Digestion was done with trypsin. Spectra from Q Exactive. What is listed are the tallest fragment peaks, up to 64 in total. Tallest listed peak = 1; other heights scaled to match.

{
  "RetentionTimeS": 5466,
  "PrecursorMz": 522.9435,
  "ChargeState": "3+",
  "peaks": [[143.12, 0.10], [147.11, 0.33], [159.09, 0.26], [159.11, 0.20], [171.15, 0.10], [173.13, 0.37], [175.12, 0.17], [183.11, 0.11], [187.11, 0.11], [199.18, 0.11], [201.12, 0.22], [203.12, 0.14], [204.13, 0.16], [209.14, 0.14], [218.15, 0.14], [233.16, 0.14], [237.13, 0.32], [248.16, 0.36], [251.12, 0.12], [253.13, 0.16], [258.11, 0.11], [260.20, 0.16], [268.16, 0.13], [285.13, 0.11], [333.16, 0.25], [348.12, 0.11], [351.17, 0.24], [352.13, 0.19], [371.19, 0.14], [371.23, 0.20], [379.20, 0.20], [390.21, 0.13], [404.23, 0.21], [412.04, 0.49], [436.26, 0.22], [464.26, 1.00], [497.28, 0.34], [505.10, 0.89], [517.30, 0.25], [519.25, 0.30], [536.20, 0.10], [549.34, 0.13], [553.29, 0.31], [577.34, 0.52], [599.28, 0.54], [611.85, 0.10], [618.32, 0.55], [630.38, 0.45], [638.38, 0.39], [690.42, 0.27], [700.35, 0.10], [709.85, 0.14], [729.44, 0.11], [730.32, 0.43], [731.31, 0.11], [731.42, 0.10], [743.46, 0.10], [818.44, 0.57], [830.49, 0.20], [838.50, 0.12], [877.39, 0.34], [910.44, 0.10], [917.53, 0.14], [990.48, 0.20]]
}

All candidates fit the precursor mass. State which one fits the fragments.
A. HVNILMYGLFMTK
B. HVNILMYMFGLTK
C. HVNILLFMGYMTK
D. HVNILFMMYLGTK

HVNILLFMGYMTK, option C. Number of matched b and y ions: 7 for A, 6 for B, 11 for C and 6 for D.

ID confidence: 0.99
Annotated peaks:
147.11: y1
209.14: a2
237.13: b2
248.16: y2
333.16: b3-H2O
352.13: int. MGY
379.20: y3
436.26: a4
464.26: b4
577.34: b5
599.28: y5
690.42: b6
730.32: y6
877.39: y7
990.48: y8